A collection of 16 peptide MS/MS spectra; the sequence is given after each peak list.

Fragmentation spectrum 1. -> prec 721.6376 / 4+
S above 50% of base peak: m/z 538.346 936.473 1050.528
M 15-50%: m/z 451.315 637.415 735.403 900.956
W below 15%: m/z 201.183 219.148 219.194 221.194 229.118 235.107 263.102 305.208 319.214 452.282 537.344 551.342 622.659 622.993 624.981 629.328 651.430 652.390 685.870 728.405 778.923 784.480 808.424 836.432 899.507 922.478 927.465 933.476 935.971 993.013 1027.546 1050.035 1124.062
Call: [iTRAQ8plex]-FVTPENQHLVSDEAIDFVSK[iTRAQ8plex] (prob. 0.99)
Order not fixed by the main ion series: P4-H8
Peak labels: y1 = 451.32 | y2 = 538.35 | y3 = 637.42 | y3 2+ = 319.21 | y4 = 784.48 | y5 = 899.51 | b1 = 452.28 | b2 = 551.34 | b3 = 652.39 | b8 2+ = 629.33 | b9 2+ = 685.87 | b10 2+ = 735.40 | b11 2+ = 778.92 | b12 2+ = 836.43 | b13 2+ = 900.96 | b14 2+ = 936.47 | b15 2+ = 993.01 | b16 2+ = 1050.53 | b17 2+ = 1124.06 | b14-H2O 2+ = 927.47 | internal ID = 229.12 | internal DF-CO = 235.11 | internal DF = 263.10

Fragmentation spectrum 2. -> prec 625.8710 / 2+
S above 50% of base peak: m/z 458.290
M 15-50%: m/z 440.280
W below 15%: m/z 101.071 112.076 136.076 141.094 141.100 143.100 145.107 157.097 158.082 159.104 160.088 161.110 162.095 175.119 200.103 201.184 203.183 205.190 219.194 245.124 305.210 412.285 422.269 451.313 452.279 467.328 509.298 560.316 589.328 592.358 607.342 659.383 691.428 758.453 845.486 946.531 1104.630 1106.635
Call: [iTRAQ8plex]-TSVVAQVSR (prob. 0.90)
Order not fixed by the main ion series: A5-S8
Peak labels: y1 = 175.12 | y5 = 560.32 | y6 = 659.38 | y7 = 758.45 | y8 = 845.49 | b3 = 592.36 | b4 = 691.43 | y2-NH3 = 245.12 | Imm-Q = 101.07 | tag ion = 305.21

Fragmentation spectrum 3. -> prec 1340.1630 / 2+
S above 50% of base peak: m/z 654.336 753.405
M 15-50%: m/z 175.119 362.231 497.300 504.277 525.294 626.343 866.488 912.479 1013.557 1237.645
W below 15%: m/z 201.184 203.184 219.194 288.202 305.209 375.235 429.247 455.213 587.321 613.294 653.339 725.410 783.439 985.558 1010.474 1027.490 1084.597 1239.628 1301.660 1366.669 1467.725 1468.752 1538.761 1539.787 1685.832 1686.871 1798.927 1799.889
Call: [iTRAQ8plex]-GYEVLFATEPLDEIM[Oxidation]M[Oxidation]ESLR (prob. 0.99)
Order not fixed by the main ion series: T8-M16
Peak labels: y1 = 175.12 | y2 = 288.20 | y3 = 375.24 | y4 = 504.28 | b1 = 362.23 | b2 = 525.29 | b3 = 654.34 | b4 = 753.41 | b5 = 866.49 | b6 = 1013.56 | b7 = 1084.60 | a2 = 497.30 | a3 = 626.34 | a4 = 725.41 | a6 = 985.56 | internal EPLD = 455.21 | tag ion = 305.21

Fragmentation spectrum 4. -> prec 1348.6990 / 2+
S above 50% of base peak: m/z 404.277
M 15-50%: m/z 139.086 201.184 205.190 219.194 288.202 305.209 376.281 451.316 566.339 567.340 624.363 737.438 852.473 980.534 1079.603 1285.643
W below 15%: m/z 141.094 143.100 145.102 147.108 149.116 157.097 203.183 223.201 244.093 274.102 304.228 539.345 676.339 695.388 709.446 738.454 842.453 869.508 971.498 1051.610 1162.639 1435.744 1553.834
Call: [iTRAQ8plex]-VYGLDQVM[Oxidation]SGELLEFEDK[iTRAQ8plex] (prob. 0.99)
Order not fixed by the main ion series: M8-L13
Peak labels: y1 = 451.32 | y2 = 566.34 | y3 = 695.39 | y4 = 842.45 | y5 = 971.50 | b1 = 404.28 | b2 = 567.34 | b3 = 624.36 | b4 = 737.44 | b5 = 852.47 | b6 = 980.53 | b7 = 1079.60 | b8-CH4SO = 1162.64 | a1 = 376.28 | a2 = 539.35 | a7 = 1051.61 | internal DQ = 244.09 | internal SGE = 274.10 | tag ion = 305.21

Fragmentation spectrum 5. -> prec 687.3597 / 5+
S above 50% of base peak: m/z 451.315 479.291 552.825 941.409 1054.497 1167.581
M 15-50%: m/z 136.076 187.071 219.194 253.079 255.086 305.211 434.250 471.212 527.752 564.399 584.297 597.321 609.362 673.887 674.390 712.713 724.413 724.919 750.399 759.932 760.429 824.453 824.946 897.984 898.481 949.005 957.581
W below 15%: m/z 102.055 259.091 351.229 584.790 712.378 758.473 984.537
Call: [iTRAQ8plex]-EYNDDILLGEATFEATEIFGAAGHLK[iTRAQ8plex] (prob. 0.99)
Order not fixed by the main ion series: N3-D5, L8-T12, G20-A22
Peak labels: y1 = 451.32 | y2 = 564.40 | y3 2+ = 351.23 | y4 = 758.47 | y7 = 957.58 | y7 2+ = 479.29 | y8 2+ = 552.83 | y9 2+ = 609.36 | y10 2+ = 673.89 | y11 2+ = 724.41 | y12 2+ = 759.93 | y13 2+ = 824.45 | y14 2+ = 897.98 | b1 = 434.25 | b2 = 597.32 | b5 = 941.41 | b6 = 1054.50 | b7 = 1167.58 | internal GE = 187.07 | Imm-E = 102.06 | Imm-Y = 136.08 | tag ion = 305.21 | y10 2+ isotope = 674.39 | y11 2+ isotope = 724.92 | y12 2+ isotope = 760.43 | y14 2+ isotope = 898.48

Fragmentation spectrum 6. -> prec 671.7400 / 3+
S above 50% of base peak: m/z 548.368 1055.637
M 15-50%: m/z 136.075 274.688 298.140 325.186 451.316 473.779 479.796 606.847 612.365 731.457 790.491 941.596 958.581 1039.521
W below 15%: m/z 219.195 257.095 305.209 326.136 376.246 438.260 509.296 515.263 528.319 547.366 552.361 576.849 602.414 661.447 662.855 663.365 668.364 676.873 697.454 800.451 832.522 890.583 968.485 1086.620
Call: [iTRAQ8plex]-LAIEPLNPAELPK[iTRAQ8plex] (prob. 0.99)
Order not fixed by the main ion series: L1-I3, P5-L6, P8-A9
Peak labels: y1 = 451.32 | y2 = 548.37 | y2 2+ = 274.69 | y3 = 661.45 | y4 = 790.49 | y6 = 958.58 | y6 2+ = 479.80 | b3 = 602.41 | b4 = 731.46 | b6 = 941.60 | b7 = 1055.64 | internal PAE = 298.14 | internal PLN = 325.19 | tag ion = 305.21

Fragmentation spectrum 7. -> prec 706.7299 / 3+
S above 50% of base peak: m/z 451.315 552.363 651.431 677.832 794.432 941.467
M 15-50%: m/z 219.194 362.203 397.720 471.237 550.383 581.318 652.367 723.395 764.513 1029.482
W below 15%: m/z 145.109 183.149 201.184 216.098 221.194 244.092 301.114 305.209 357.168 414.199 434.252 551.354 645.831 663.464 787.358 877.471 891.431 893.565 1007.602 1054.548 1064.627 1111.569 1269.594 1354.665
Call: [iTRAQ8plex]-EFAAAM[Oxidation]LGNELVTK[iTRAQ8plex] (prob. 0.99)
Order not fixed by the main ion series: none
Peak labels: y1 = 451.32 | y2 = 552.36 | y3 = 651.43 | y4 = 764.51 | y5 = 893.57 | y6 = 1007.60 | y7 = 1064.63 | b1 = 434.25 | b2 = 581.32 | b3 = 652.37 | b4 = 723.40 | b5 = 794.43 | b6 = 941.47 | b7 = 1054.55 | b8 = 1111.57 | b10 = 1354.67 | b6-CH4SO = 877.47 | internal NE-CO = 216.10 | internal NE = 244.09 | internal GNE = 301.11 | internal LGNE = 414.20 | tag ion = 305.21

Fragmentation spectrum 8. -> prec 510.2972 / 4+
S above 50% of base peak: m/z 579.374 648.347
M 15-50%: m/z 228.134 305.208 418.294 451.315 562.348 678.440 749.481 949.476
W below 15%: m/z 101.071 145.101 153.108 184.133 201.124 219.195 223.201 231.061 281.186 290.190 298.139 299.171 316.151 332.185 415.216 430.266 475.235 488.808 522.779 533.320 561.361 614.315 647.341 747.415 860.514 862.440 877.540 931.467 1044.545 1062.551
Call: [iTRAQ8plex]-LDDVDSIVQAVQK[iTRAQ8plex] (prob. 0.99)
Order not fixed by the main ion series: none
Peak labels: y1 = 451.32 | y2 = 579.37 | y2 2+ = 290.19 | y3 = 678.44 | y4 = 749.48 | y5 = 877.54 | y6 2+ = 488.81 | b1 = 418.29 | b2 = 533.32 | b3 = 648.35 | b4 = 747.42 | b5 = 862.44 | b6 = 949.48 | b7 = 1062.55 | y2-H2O = 561.36 | y2-NH3 = 562.35 | y5-NH3 = 860.51 | b6-H2O = 931.47 | b7-H2O = 1044.55 | internal SI = 201.12 | internal VQ = 228.13 | internal DD = 231.06 | internal DSI-H2O = 298.14 | internal VQA = 299.17 | internal DSI = 316.15 | internal VDSI = 415.22 | Imm-Q = 101.07 | tag ion = 305.21

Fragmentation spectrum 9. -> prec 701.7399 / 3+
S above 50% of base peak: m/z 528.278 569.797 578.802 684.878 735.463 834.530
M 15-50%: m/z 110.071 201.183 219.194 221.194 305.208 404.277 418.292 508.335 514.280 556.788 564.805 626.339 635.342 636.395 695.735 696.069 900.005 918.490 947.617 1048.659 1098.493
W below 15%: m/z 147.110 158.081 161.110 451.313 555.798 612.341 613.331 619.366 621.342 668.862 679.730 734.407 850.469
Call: [iTRAQ8plex]-VAGGSNAGHTIVVQGK[iTRAQ8plex] (prob. 0.99)
Order not fixed by the main ion series: A2-G8
Peak labels: y1 = 451.31 | y2 = 508.34 | y3 = 636.40 | y4 = 735.46 | y5 = 834.53 | y6 = 947.62 | y7 = 1048.66 | y15 2+ = 850.47 | b1 = 404.28 | b8 = 918.49 | b9 2+ = 528.28 | b10 2+ = 578.80 | b11 2+ = 635.34 | b12 2+ = 684.88 | b13 2+ = 734.41 | y3-NH3 = 619.37 | b10-H2O 2+ = 569.80 | b11-H2O 2+ = 626.34 | parent-H2O 3+ = 695.74 | parent-NH3 3+ = 696.07 | Imm-H = 110.07

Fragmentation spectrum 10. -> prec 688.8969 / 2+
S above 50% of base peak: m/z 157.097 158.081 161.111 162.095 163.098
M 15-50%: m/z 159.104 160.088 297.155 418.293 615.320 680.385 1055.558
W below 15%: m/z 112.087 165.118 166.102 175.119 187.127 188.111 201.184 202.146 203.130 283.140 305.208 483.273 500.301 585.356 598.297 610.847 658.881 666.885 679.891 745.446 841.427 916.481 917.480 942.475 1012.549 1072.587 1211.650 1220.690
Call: [iTRAQ8plex]-ITSRPGQTGR (prob. 0.90)
Order not fixed by the main ion series: T2-R4, P5-G9
Peak labels: y1 = 175.12 | y6 = 615.32 | b1 = 418.29 | y6-NH3 = 598.30 | y8-NH3 = 841.43 | y9-NH3 = 942.48 | b4-NH3 = 745.45 | parent-H2O 2+ = 679.89 | parent-NH3 2+ = 680.39 | Imm-R-NH3 = 112.09

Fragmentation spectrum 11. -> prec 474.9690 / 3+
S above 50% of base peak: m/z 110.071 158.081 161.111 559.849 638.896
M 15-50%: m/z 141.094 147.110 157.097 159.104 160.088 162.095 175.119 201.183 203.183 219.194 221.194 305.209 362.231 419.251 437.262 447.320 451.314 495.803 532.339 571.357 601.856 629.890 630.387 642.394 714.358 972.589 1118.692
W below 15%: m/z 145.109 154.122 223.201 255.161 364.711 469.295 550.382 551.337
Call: [iTRAQ8plex]-NLANRVK[iTRAQ8plex] (prob. 0.90)
Order not fixed by the main ion series: A3-R5
Peak labels: y1 = 451.31 | y2 = 550.38 | b1 = 419.25 | b2 = 532.34 | b5 2+ = 437.26 | b6 = 972.59 | parent-NH3 3+ = 469.30 | tag ion = 305.21

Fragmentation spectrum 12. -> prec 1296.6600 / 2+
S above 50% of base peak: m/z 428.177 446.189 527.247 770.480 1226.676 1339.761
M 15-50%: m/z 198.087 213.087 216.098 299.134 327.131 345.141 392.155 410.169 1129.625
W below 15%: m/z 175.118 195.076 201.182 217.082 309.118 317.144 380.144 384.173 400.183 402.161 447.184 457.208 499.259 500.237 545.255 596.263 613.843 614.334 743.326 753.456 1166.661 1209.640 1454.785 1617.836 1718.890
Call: [Acetyl]-STNTVSEITYDLPPFDK[iTRAQ8plex]YR (prob. 0.99)
Order not fixed by the main ion series: S1-N3, S6-I8, P14-D16, K17-Y18
Peak labels: y1 = 175.12 | y3 = 770.48 | y6 = 1129.63 | y7 = 1226.68 | y8 = 1339.76 | y9 = 1454.79 | y10 = 1617.84 | y11 = 1718.89 | b3 = 345.14 | b4 = 446.19 | b5 = 545.26 | y3-NH3 = 753.46 | y7-NH3 = 1209.64 | b2-H2O = 213.09 | b3-H2O = 327.13 | b4-H2O = 428.18 | b5-H2O = 527.25 | a3 = 317.14 | internal TN-H2O = 198.09 | internal TN = 216.10 | internal SE = 217.08 | internal TYD = 380.14 | internal PPFD = 457.21

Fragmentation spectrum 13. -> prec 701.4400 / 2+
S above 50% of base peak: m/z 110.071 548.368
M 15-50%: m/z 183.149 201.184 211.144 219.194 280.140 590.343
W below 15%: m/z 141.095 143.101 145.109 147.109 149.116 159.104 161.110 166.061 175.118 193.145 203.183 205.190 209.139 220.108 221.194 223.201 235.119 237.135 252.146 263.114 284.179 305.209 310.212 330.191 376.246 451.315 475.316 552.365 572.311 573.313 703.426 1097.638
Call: [iTRAQ8plex]-AVDIFTK[iTRAQ8plex] (prob. 0.90)
Order not fixed by the main ion series: none
Peak labels: y1 = 451.32 | y2 = 552.37 | b1 = 376.25 | b2 = 475.32 | b3 = 590.34 | b4 = 703.43 | tag ion = 305.21

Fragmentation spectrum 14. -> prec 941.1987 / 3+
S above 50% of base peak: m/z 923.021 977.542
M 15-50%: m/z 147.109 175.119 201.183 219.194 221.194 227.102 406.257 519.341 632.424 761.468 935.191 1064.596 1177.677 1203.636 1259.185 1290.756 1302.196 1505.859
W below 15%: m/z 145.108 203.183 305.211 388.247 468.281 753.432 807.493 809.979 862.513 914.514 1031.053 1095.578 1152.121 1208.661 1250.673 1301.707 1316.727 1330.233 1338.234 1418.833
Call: [iTRAQ8plex]-TLLETDPELSQLIEQEK[iTRAQ8plex]AR (prob. 0.99)
Order not fixed by the main ion series: P7-E8, E16-A18
Peak labels: y1 = 175.12 | y4 = 807.49 | y5 2+ = 468.28 | y6 = 1064.60 | y7 = 1177.68 | y8 = 1290.76 | y9 = 1418.83 | y10 = 1505.86 | y10 2+ = 753.43 | y11 2+ = 809.98 | y13 2+ = 923.02 | y15 2+ = 1031.05 | y16 2+ = 1095.58 | y17 2+ = 1152.12 | y18 2+ = 1208.66 | b1 = 406.26 | b2 = 519.34 | b3 = 632.42 | b4 = 761.47 | b5 = 862.51 | b6 = 977.54 | b8 = 1203.64 | b9 = 1316.73 | y13-NH3 2+ = 914.51 | parent-H2O 3+ = 935.19 | internal PE = 227.10 | tag ion = 305.21

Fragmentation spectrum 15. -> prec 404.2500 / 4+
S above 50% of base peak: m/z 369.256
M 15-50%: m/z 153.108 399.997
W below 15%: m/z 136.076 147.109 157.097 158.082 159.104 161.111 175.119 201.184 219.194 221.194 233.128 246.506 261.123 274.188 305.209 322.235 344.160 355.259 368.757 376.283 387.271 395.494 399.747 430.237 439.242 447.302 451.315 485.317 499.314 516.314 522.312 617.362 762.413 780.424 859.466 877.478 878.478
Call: [iTRAQ8plex]-K[iTRAQ8plex]PYTEIVR (prob. 0.99)
Order not fixed by the main ion series: none
Peak labels: y1 = 175.12 | y2 = 274.19 | y3 = 387.27 | y4 = 516.31 | y5 = 617.36 | y6 = 780.42 | y7 = 877.48 | y7 2+ = 439.24 | b1 2+ = 369.26 | b3 2+ = 499.31 | y6-H2O = 762.41 | y7-H2O = 859.47 | y7-H2O 2+ = 430.24 | parent-H2O 4+ = 399.75 | parent-NH3 4+ = 400.00 | internal PY-CO = 233.13 | internal PY = 261.12 | Imm-Y = 136.08 | y7 isotope = 878.48

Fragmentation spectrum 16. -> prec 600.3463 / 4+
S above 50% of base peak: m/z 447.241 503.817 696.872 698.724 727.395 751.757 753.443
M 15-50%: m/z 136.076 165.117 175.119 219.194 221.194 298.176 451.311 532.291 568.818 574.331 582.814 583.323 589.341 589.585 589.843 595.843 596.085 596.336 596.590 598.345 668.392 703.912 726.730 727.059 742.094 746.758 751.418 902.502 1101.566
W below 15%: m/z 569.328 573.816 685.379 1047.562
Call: [iTRAQ8plex]-RPGYDVATLDK[iTRAQ8plex]QTLGR (prob. 0.98)
Order not fixed by the main ion series: R1-D5, L9-D10, Q12-T13, L14-G15
Peak labels: y1 = 175.12 | y5 = 574.33 | y6 2+ = 503.82 | y9 2+ = 668.39 | y10 2+ = 703.91 | y11 2+ = 753.44 | b5 2+ = 447.24 | b7 2+ = 532.29 | b8 2+ = 582.81 | b10 2+ = 696.87 | b13 3+ = 685.38 | b15 3+ = 742.09 | b8-H2O 2+ = 573.82 | parent-H2O 4+ = 595.84 | parent-NH3 4+ = 596.09 | Imm-Y = 136.08 | parent-NH3 4+ isotope = 596.34 | parent-NH3 4+ 2nd isotope = 596.59

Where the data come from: The analysed material came from Phaeodactylum tricornutum. Cleaved with trypsin. Spectrometer: LTQ Orbitrap Velos.